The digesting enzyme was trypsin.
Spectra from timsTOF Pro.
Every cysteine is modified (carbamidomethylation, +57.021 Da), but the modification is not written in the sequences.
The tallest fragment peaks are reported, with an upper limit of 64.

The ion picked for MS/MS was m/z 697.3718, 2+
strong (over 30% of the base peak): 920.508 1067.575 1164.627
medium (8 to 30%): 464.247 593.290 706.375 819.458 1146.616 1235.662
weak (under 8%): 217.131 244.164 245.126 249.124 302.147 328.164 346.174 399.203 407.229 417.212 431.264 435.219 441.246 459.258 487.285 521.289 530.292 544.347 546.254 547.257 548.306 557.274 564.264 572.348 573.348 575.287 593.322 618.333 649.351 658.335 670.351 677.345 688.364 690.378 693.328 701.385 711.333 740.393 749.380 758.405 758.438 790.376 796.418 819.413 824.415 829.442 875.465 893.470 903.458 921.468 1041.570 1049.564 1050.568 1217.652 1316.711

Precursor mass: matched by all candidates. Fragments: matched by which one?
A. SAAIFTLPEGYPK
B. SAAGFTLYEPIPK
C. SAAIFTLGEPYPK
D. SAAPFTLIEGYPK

Candidate D, SAAPFTLIEGYPK.

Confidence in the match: 0.99
Annotation:
217.131	int. PF-CO
244.164	y2
245.126	int. PF
249.124	int. FT
328.164	int. PFT-H2O
346.174	int. PFT
407.229	y3
417.212	int. APFT
459.258	int. PFTL
464.247	y4
557.274	b6-H2O
575.287	b6
593.290	y5
618.333	y11++
670.351	b7-H2O
688.364	b7
701.385	int. PFTLIE
706.375	y6
819.458	y7
920.508	y8
1049.564	y9-H2O
1050.568	y9-H2O M+1
1067.575	y9
1146.616	y10-H2O
1164.627	y10
1217.652	y11-H2O
1235.662	y11